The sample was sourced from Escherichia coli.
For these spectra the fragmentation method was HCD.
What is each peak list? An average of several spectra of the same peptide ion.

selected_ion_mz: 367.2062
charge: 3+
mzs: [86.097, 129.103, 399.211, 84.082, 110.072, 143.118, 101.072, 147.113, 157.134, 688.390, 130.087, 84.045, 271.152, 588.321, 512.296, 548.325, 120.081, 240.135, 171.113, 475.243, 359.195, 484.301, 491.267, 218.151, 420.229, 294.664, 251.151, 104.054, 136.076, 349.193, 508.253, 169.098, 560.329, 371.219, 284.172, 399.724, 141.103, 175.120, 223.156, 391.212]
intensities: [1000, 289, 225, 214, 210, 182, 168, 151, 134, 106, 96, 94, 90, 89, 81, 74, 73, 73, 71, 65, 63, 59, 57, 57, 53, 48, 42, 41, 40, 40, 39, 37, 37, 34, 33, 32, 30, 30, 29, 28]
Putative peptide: NRQLPAAMAK - almost certain
Theoretical neutral mass: 1098.5968 Da
Intensity explained: 70%
Protein's organism: Escherichia coli
Stretches of unproven order: N1-R2
Identified fragments: immonium Q-17 (84.05) | immonium K-17 (84.08) | immonium L/I (86.10) | immonium Q (101.07) | immonium M (104.05) | y1-18 (129.10) | y1-17 (130.09) | PA-28 internal (141.10) | y1 (147.11) | PA internal (169.10) | y2 (218.15) | PAA internal (240.14) | b2 (271.15) | y6^2+ (294.66) | y3 (349.19) | a3 (371.22) | b3 (399.21) | y4 (420.23) | a4 (484.30) | y5 (491.27) | b4 (512.30) | y6 (588.32)